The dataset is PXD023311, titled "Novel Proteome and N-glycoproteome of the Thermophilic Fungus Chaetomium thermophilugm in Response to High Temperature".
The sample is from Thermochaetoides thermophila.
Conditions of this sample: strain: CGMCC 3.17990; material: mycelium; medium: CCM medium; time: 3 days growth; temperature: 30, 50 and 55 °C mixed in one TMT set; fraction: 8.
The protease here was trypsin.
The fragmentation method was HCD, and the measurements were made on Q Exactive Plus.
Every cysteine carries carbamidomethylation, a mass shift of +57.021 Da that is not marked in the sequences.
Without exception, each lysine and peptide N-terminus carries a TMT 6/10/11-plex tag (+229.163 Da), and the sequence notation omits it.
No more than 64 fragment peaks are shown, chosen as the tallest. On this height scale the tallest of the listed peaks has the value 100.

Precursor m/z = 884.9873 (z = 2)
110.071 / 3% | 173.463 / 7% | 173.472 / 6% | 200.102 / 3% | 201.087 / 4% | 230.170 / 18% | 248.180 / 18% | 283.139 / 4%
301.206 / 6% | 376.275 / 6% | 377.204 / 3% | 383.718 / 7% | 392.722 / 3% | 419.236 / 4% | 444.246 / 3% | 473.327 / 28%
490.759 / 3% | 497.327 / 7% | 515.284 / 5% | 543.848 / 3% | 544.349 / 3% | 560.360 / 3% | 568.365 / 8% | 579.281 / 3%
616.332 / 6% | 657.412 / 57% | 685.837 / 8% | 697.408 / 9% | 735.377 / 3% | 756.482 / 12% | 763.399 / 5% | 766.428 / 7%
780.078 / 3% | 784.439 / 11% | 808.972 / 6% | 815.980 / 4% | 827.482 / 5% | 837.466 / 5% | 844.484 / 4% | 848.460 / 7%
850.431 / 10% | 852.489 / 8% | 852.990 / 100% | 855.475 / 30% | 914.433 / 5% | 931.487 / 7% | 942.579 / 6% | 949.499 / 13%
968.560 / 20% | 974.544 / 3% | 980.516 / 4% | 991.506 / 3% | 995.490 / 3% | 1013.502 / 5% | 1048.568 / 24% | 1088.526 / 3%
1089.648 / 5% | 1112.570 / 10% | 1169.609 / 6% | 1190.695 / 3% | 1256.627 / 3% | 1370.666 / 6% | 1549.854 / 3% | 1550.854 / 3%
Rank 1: M[Oxidation]MATFSVVPSPK, 0.95
Precursor error: -3.9 ppm; Share of listed intensity explained: 56%; Bond coverage: 10 of 11; From protein: Tubulin beta chain (CTHT_0041050, G0SA54); Position in protein: 163-174; Precursor neutral mass: 1767.960 Da; Order taken from the database: M2-A3
Peaks accounted for: y1+ = 376.275, y2+ = 473.327, y3+ = 560.360, y4+ = 657.412, y5+ = 756.482, y7+ = 942.579, y8+ = 1089.648, y9+ = 1190.695, b1+ = 377.204, b3+ = 579.281, b6+ = 914.433, b7+ = 1013.502, b8+ = 1112.570, b2-CH4SO+ = 444.246, b3-CH4SO+ = 515.284, b4-CH4SO+ = 616.332, b5-CH4SO+ = 763.399, b6-CH4SO+ = 850.431, b7-CH4SO+ = 949.499, b7-H2O+ = 995.490, b8-CH4SO+ = 1048.568, precursor-CH4SO++ = 852.990, intact tag = 230.170